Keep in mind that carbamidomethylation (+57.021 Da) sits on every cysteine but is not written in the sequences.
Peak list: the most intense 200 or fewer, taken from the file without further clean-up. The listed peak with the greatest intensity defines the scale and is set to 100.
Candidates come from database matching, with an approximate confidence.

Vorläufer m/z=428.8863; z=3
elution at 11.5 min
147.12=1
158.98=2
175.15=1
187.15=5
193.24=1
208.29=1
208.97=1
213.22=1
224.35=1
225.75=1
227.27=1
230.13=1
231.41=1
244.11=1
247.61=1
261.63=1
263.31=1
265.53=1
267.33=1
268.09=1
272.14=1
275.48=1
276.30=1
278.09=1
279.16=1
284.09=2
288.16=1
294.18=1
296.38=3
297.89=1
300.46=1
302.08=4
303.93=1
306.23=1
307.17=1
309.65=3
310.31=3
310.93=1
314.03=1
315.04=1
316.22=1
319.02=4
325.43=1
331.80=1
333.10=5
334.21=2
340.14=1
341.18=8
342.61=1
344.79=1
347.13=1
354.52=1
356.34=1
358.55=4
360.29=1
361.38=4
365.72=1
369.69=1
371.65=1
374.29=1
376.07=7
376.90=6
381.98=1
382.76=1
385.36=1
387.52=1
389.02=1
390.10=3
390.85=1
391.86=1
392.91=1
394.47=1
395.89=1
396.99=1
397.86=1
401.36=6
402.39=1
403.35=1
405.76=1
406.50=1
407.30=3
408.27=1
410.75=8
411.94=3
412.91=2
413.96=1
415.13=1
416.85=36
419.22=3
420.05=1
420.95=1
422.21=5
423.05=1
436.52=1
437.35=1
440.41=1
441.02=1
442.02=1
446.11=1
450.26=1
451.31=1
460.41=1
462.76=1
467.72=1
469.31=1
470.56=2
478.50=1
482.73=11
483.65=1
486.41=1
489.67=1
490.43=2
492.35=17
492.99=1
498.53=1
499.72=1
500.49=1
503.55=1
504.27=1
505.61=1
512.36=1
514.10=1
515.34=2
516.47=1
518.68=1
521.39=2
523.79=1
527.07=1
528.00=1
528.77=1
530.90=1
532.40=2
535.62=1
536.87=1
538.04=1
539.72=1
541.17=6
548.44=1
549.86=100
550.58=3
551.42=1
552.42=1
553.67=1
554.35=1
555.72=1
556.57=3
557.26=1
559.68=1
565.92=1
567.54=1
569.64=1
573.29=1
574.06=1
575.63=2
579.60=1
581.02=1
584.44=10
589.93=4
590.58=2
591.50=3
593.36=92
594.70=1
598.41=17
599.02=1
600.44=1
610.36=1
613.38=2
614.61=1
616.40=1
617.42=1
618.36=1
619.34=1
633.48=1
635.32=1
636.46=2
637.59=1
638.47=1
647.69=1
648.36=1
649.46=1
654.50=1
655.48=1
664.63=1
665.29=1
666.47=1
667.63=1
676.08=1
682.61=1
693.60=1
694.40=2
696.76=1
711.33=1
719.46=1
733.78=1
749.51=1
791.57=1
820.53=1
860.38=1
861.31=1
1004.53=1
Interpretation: VSDYTKTEVSR
Conf.: 99%
Chemical formula: C54H89N15O21
Share of listed intensity explained: 48%
Backbone bonds with an ion: 7 of 10
Identified fragments:
  187.15 b2
  296.38 y5^2+
  302.08 b3
  361.38 y3
  410.75 y7^2+
  490.43 y4
  492.35 y8^2+
  549.86 y9^2+
  584.44 y10-H2O^2+
  591.50 y5
  593.36 y10^2+
  694.40 b6

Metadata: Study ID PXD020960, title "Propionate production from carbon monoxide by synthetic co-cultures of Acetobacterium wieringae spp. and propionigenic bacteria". Species listed for the study: Acetobacterium wieringae and Anaerotignum neopropionicum DSM 3847. Experimental condition: strain: Acetobacterium wieringae strain JM + Anaerotignum neopropionicum DSM 3847; material: cell pellet; treatment: carbon monoxide with 20 mM acetate; medium: basal medium with 1 mM formate, 0.1 g/L yeast extract, 20 mM acetate, CO/N2/CO2 (50:30:20) headspace; time: day 4; extract: SDS lysate, in-gel trypsin digest; fraction: gel slice 1. Proteins were proteolysed with trypsin. Spectra were recorded on LTQ Orbitrap using CID fragmentation. Fragments were measured at unit resolution, so match them within 0.5 m/z.